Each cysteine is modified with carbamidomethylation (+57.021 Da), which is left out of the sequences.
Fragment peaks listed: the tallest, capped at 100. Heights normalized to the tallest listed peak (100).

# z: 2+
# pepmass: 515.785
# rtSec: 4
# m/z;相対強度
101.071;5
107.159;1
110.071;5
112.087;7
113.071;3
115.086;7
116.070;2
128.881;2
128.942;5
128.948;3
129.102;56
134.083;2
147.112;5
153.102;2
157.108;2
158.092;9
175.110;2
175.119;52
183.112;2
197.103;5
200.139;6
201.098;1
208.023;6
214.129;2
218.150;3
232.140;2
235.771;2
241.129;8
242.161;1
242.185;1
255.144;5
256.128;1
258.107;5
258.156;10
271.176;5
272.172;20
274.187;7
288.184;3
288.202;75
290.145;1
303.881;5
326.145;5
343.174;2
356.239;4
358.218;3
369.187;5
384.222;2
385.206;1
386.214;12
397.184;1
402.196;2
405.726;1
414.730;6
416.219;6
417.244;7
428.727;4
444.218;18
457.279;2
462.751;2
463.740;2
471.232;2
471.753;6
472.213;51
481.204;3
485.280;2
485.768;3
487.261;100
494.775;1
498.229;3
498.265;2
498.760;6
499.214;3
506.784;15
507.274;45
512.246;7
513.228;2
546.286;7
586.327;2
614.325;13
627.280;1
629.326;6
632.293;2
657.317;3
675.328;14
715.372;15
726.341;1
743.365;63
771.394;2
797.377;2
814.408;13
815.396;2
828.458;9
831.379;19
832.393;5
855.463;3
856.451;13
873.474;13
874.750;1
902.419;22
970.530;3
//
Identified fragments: {"y1 +R": 175.12, "y2 +L": 288.20, "y3 +E": 417.24, "y4 +E": 546.29, "y5 +E": 675.33, "y6++ +R": 416.22, "b2 +AK": 200.14, "b3 +R": 356.24, "b4 +E": 485.28, "b5 +E": 614.33, "b6 +E": 743.37, "b7 +L": 856.45, "b7++": 428.73, "y1-H2O": 157.11, "y1-NH3": 158.09, "y2-NH3": 271.18, "y5-H2O": 657.32, "y6-NH3": 814.41, "y7-NH3++": 471.75, "b2-NH3": 183.11, "b6-NH3": 726.34, "a5": 586.33, "a6": 715.37, "a7": 828.46, "prec-H2O++": 506.78, "prec-NH3++": 507.27, "imm(R-NH3)": 112.09}
Peptide matches:
#1 AKREEELR	0.99
Molecular formula: C42H75N15O15
Theoretical neutral mass: 1029.5567 Da
Backbone bonds with an ion: 6 of 7

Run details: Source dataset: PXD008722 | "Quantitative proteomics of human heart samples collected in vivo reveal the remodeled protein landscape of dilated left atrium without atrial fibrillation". Organism of origin: Homo sapiens. Conditions of this sample: material: right atrium biopsy; clinical group: mitral valve regurgitation; fraction: 2. The peptides result from digestion with trypsin. Precursors were fragmented using HCD; instrument: Q Exactive.